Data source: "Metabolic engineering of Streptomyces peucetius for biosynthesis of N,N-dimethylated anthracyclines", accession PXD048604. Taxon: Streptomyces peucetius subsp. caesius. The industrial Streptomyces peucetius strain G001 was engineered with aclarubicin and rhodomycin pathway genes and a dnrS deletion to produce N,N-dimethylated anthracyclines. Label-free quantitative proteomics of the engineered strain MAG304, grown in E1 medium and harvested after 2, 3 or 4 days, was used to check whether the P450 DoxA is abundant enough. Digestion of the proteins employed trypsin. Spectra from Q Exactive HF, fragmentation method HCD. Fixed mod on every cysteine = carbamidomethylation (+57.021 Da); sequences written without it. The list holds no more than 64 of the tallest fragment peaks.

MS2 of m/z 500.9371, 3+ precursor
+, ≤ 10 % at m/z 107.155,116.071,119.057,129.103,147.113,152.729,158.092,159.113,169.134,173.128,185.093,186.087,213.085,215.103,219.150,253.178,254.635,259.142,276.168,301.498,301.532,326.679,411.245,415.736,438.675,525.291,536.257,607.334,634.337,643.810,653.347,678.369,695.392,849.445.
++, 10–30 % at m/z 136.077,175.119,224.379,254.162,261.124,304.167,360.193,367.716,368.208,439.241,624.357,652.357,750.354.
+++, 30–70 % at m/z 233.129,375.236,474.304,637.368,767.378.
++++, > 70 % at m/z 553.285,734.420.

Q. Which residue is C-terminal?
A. Arginine [R].

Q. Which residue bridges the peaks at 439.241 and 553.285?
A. The spacing of 114.044 matches asparagine (N), whose residue mass is 114.043.

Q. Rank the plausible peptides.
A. RPNANVDPYVVTR
Certainty: 0.99

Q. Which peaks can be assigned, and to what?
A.
136.077: imm(Y)
158.092: y1-17
175.119: y1
185.093: DP-28 internal
186.087: NA internal
213.085: DP internal
215.103: VD internal
233.129: PY-28 internal
254.162: b2
259.142: y2-17
261.124: PY internal
276.168: y2
326.679: b6^2
360.193: PYV internal
367.716: y6^2
368.208: b3
375.236: y3
411.245: a4
439.241: b4
474.304: y4
525.291: a5
536.257: b5-17
553.285: b5
624.357: a6
634.337: b6-18
637.368: y5
652.357: b6
734.420: y6
750.354: b7-17
767.378: b7
849.445: y7

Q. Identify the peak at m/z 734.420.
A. m/z: 734.420 | Ion: y6 | Description: the last 6 residues (PYVVTR), charge 1+

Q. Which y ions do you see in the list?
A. y1, y2, y3, y4, y5, y6 and y7.

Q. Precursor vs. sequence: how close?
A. The calculated m/z is 500.9354, so the error is +3.3 ppm.

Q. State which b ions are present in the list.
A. b2, b3, b4, b5, b6 and b7.